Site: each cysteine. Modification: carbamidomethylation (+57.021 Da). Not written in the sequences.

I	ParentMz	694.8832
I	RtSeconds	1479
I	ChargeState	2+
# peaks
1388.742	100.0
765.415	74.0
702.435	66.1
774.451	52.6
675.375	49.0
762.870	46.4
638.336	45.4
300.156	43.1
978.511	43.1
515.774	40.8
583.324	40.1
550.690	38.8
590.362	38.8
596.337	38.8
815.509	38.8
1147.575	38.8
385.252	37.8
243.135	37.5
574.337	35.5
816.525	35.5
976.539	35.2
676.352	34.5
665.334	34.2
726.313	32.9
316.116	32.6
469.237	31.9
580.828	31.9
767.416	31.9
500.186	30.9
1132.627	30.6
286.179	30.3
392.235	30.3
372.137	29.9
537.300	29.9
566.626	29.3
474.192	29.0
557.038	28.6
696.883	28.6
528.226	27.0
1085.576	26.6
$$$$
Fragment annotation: y6 = 774.451, y5 = 675.375, y10²⁺ = 638.336, b3 = 300.156, b2 = 243.135, y4 = 574.337, y7 = 976.539
Interpretation: LEGLW(ox)VTQWLK
Confidence: 90%
Formula: C67H101N15O17
Mass error: +1.3 ppm
Source protein: enoyl-[acyl-carrier-protein] reductase (Amuc_1190, B2URD0)
Location: 264-274

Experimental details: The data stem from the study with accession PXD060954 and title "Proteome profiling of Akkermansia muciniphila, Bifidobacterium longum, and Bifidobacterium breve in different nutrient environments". Sample species: Akkermansia muciniphila ATCC BAA-835. For digestion, trypsin was used. The mass spectrometer used for acquisition was timsTOF Pro.